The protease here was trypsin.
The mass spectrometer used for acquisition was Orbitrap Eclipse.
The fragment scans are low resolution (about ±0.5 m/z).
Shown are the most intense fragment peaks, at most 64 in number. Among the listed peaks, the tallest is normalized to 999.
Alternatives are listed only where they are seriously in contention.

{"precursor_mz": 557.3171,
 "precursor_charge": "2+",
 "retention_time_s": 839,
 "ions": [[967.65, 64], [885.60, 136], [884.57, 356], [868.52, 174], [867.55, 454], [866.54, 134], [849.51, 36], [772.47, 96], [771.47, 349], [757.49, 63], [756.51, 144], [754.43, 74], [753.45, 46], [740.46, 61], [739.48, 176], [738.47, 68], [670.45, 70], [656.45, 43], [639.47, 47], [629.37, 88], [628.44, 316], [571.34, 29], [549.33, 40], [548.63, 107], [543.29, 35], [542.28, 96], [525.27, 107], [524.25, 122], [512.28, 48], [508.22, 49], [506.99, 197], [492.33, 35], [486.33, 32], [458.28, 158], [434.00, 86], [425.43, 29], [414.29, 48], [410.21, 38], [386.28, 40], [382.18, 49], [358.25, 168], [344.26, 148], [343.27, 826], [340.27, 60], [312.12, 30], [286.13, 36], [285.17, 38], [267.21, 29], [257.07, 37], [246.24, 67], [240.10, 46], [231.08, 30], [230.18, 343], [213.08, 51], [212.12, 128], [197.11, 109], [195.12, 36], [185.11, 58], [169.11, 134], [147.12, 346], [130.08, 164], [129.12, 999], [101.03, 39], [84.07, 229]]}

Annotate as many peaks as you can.
y1 +K (147.12) | y2 +V (246.24) | y3 +P (343.27) | y4 +D (458.28) | y5 +I (571.34) | y6 +G (628.44) | y7 +Q (756.51) | y8 +Q (884.57) | y9^2 +K (506.99) | b2 +TK (230.18) | b3 +Q (358.25) | b4 +Q (486.33) | b6 +GI (656.45) | b7 +D (771.47) | b8 +P (868.52) | b9 +V (967.65) | y1-H2O (129.12) | y7-H2O (738.47) | y7-NH3 (739.48) | y8-H2O (866.54) | y8-NH3 (867.55) | y8-H2O^2 (434.00) | b2-H2O (212.12) | b3-H2O (340.27) | b6-NH3 (639.47) | b7-H2O (753.45) | b7-NH3 (754.43) | precursor-H2O^2 (548.63) | y6 iso1 (629.37) | y7-NH3 iso1 (740.46) | y7 iso1 (757.49) | b7 iso1 (772.47) | y8 iso1 (885.60)

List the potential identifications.
TKQQGIDPVK (prob. 0.99)